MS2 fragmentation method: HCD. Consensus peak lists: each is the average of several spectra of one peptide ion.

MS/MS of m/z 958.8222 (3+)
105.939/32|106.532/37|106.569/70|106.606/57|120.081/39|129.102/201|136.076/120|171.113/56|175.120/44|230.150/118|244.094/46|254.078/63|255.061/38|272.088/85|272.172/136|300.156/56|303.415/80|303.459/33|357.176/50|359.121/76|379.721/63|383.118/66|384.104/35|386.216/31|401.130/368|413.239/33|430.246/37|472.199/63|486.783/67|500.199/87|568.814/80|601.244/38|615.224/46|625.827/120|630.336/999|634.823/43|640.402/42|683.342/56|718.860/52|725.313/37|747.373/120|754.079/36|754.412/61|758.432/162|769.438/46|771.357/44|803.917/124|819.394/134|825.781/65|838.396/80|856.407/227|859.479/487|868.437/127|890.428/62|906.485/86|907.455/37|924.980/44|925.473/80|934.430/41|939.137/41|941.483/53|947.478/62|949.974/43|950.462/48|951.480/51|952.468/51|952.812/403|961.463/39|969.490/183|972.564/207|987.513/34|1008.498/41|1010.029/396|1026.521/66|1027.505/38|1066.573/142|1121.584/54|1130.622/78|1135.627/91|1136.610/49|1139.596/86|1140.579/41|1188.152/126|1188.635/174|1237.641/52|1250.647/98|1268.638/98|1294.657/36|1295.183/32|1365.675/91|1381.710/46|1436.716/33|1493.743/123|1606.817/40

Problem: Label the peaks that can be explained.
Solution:
120.081	F immonium
136.076	Y immonium
171.113	internal LG
175.120	y1+
230.150	internal TK
244.094	a2+
254.078	b2-H2O+
255.061	b2-NH3+
272.088	b2+
272.172	y2+
300.156	internal GLE
357.176	internal IGAD
359.121	internal GADD
379.721	y6++
383.118	b3-H2O+
384.104	b3-NH3+
386.216	y3+
401.130	b3+
413.239	internal LGLE
430.246	y7++
472.199	a4+
486.783	y8++
500.199	b4+
615.224	b5+
625.827	y10++
630.336	y5+
634.823	b11++
683.342	y11++
718.860	y12++
725.313	b6-H2O+
747.373	y13++
758.432	y6+
803.917	y14++
838.396	b7-H2O+
856.407	b7+
859.479	y7+
868.437	y15++
906.485	y24+++
924.980	y16++
925.473	y16++ isotope
941.483	a8+
951.480	b8-H2O+
952.468	b8-NH3+
952.812	prec-H2O+++
969.490	b8+
972.564	y8+
1008.498	b18++
1010.029	y18++
1026.521	b9+
1066.573	y19++
1121.584	b10-H2O+
1130.622	y20++
1135.627	y9+
1139.596	b10+
1250.647	y10+
1268.638	b11+
1365.675	y11+
1381.710	b12+
1436.716	y12+
1493.743	y13+
1606.817	y14+

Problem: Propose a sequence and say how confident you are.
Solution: [Acetyl]-DNEVDKILGLEIGADDYITKPFNPR, probability 99%